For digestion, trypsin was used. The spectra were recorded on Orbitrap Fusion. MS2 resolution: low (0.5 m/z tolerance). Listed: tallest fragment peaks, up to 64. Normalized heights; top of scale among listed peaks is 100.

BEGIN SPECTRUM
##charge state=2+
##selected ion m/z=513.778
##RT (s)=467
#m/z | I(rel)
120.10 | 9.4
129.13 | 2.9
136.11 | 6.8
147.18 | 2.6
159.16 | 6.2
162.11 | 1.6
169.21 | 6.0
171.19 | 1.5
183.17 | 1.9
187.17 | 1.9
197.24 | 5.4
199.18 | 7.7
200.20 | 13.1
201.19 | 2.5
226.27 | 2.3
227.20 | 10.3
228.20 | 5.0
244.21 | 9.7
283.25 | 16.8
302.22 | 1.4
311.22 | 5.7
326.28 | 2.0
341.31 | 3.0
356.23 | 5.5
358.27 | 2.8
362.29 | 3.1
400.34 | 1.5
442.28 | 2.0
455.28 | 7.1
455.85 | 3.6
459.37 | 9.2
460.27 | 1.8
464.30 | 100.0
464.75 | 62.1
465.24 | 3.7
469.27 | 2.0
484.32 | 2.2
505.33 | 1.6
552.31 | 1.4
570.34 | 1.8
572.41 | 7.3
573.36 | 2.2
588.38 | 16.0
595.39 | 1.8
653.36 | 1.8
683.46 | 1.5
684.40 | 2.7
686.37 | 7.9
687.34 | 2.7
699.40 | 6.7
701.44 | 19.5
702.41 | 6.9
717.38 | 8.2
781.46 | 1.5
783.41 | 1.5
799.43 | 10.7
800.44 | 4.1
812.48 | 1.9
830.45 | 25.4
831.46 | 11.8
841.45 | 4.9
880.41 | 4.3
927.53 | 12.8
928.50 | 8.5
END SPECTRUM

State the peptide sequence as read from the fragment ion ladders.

Precursor (2+) at m/z 513.778: neutral mass 1025.541 Da.

The y series is read from the C-terminus and starts from water plus a proton (19.018):
y1 147.18: +128.16 = K/Q
y2 244.21: +97.03 = P
y3 358.27: +114.06 = N
y4 459.37: +101.10 = T
y5 572.41: +113.04 = L/I
y6 701.44: +129.03 = E
y7 830.45: +129.01 = E
y8 927.53: +97.08 = P
Remainder from the last y ion to MH+: 99.02 = V

Series: b; read from: N-terminus; start: a proton (1.007):
b2 197.24: +196.23 = perhaps P + V (order unknown)
b4 455.28: +258.04 = tentatively E + E
b(n) 783.41: +328.13 = a gap (residues unknown)
b(n) 880.41: +97.00 = P
Subtract the last b ion from the whole peptide (MH+, less water): 128.13 = K/Q

The matching sequence is VPEEITNPK, which has a calculated mass of 1025.539 Da. The ladders do not distinguish L from I or K from Q.

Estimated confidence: firm, 99%
Explained peaks: y1-18 at 129.13 | y1 at 147.18 | a2 at 169.21 | b2 at 197.24 | y2-18 at 226.27 | y2-17 at 227.20 | y2 at 244.21 | y3-17 at 341.31 | y3 at 358.27 | y4-17 at 442.28 | b4 at 455.28 | y4 at 459.37 | y4 isotope at 460.27 | y8^2+ at 464.30 | y5 at 572.41 | y5 isotope at 573.36 | y6-17 at 684.40 | y6 at 701.44 | y6 isotope at 702.41 | b7 at 783.41 | y7 at 830.45 | y7 isotope at 831.46 | b8 at 880.41 | y8 at 927.53 | y8 isotope at 928.50